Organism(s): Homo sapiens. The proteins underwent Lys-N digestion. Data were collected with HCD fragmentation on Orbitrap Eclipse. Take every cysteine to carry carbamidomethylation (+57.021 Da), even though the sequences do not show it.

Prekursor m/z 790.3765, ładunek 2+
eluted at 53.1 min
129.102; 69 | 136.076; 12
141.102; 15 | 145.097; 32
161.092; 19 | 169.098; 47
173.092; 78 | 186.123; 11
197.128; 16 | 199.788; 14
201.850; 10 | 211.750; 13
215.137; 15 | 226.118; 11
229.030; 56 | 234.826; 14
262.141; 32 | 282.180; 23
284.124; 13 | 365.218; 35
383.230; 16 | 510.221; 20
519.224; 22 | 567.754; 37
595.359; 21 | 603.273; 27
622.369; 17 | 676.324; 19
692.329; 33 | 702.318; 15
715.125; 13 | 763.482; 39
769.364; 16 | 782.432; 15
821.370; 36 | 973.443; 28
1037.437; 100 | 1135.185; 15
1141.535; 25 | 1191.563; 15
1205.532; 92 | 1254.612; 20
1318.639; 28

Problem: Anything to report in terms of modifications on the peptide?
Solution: Yes: oxidation on M2.

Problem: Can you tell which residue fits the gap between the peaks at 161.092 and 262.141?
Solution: Taking the difference yields 101.049, in agreement with threonine (T), residue mass 101.048.

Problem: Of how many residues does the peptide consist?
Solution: The peptide is 15 residues long.

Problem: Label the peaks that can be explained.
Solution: y2 +AA at 161.092 | y3 +T at 262.141 | b6 at 692.329 | b7 +E at 821.370 | b9 +TD at 1037.437 | b9++ at 519.224 | b10++ +P at 567.754 | b11 +A at 1205.532 | b11++ at 603.273 | b12 +I at 1318.639 | b9-CH4SO at 973.443 | b9-H2O++ at 510.221 | b11-CH4SO at 1141.535 | int(PAI) at 282.180 | int(DPA) at 284.124 | int(PAIT) at 383.230

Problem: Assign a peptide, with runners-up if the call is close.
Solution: KM[+15.9949]SESLETDPAITAA - 0.99

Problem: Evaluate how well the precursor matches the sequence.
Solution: Error -4.0 ppm vs. calculated m/z 790.3796.